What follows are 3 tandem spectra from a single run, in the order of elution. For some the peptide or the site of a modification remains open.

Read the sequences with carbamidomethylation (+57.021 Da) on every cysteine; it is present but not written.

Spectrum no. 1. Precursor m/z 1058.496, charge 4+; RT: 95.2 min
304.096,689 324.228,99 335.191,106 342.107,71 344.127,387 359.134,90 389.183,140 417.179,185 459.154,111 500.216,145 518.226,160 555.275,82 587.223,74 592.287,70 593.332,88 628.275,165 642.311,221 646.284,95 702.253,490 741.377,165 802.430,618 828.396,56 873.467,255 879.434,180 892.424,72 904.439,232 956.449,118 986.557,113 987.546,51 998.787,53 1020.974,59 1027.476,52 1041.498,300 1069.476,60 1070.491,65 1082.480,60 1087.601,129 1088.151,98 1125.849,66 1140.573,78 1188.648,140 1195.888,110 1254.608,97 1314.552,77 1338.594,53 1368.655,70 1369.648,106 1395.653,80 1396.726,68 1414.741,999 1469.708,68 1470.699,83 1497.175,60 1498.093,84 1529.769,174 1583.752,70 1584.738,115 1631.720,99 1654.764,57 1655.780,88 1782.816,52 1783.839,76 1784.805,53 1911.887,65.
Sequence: DMGLTQPILGPDGFNDEKYVEGAGAAN[+0.9840]TNNVHYVSGYSTK - moderate or DMGLTQPILGPDGFNDEKYVEGAGAANTN[+0.9840]NVHYVSGYSTK - very low
Taxon: Streptococcus mutans
Measured neutral mass: 4229.955 Da
Fragment matches (top candidate):
304.096,b3
324.228,int(PIL)
335.191,y3
389.183,a4
417.179,b4
500.216,b5-18
518.226,b5
555.275,y5
593.332,int(PILGPD)
628.275,b6-18
642.311,y6
646.284,b6
741.377,y7
828.396,y15^2+
892.424,y17^2+
904.439,y8
956.449,y19^2+
1020.974,y20^2+
1041.498,y9
1070.491,y21^2+
1088.151,y31^3+
1125.849,y32^3+
1140.573,y10
1195.888,y34^3+
1254.608,y11
1368.655,y12
1369.648,y12 isotope
1469.708,y13
1470.699,y13 isotope
1497.175,y28^2+
1584.738,y14
1631.720,y31^2+
1654.764,b16-17
1655.780,y15
1782.816,b17-18
1783.839,y17
1784.805,y34-17^2+
1911.887,y19

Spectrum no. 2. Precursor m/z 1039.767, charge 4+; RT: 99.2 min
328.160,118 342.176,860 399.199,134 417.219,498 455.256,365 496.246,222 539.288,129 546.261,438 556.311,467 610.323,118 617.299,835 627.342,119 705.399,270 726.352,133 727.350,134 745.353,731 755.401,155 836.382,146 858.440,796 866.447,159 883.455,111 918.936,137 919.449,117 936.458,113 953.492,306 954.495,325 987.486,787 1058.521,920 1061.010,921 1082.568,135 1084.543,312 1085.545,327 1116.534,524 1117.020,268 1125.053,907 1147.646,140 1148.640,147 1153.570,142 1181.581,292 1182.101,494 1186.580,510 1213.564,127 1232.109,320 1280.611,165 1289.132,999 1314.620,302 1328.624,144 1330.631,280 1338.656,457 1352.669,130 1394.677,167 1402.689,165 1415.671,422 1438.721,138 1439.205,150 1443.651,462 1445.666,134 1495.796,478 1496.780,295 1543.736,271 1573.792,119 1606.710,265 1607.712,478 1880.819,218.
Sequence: none found
Measured neutral mass: 4155.039 Da

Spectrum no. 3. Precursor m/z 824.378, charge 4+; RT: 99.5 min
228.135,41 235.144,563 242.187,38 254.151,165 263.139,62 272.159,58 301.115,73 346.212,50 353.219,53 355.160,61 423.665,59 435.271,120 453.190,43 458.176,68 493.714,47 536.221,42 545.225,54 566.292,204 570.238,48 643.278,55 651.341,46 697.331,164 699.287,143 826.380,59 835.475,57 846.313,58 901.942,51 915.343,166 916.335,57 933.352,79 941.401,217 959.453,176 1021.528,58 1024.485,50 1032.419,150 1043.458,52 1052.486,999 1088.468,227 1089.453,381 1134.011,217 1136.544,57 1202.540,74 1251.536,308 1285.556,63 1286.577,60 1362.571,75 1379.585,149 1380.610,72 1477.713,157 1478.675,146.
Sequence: HFNNGEM[+15.9949]SVGLTVIDGQVQYFDEMGYQAK via the M+1 peak - very high
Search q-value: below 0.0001
Taxon: Streptococcus mutans
Measured neutral mass: 3293.483 Da (M+1 peak)
Fragment matches:
228.135,int(QV)
254.151,int(GLT-18)
272.159,int(GLT)
301.115,int(NGE)
346.212,y3
423.665,b7^2+
458.176,b8-18^2+
536.221,b10-18^2+
545.225,b10^2+
566.292,y5
570.238,b5
643.278,b12-18^2+
697.331,y6
699.287,b6
826.380,y7
846.313,b7
915.343,b8-18
916.335,b8-17
933.352,b8
941.401,y8
1032.419,b9
1088.468,y9
1089.453,b10
1202.540,b11
1251.536,y10
1285.556,b12-18
1362.571,y11-17
1379.585,y11
1478.675,y12

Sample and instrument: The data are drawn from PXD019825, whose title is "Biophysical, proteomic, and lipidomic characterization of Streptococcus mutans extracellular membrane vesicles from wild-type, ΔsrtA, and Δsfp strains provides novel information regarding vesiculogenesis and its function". Sample origin: Streptococcus mutans serotype C. Sample details: material: cytoplasmic membrane; medium: Terleckyj defined medium; genotype: srtA deletion. Proteins were cut into peptides with trypsin. The peptides were measured on Q Exactive HF.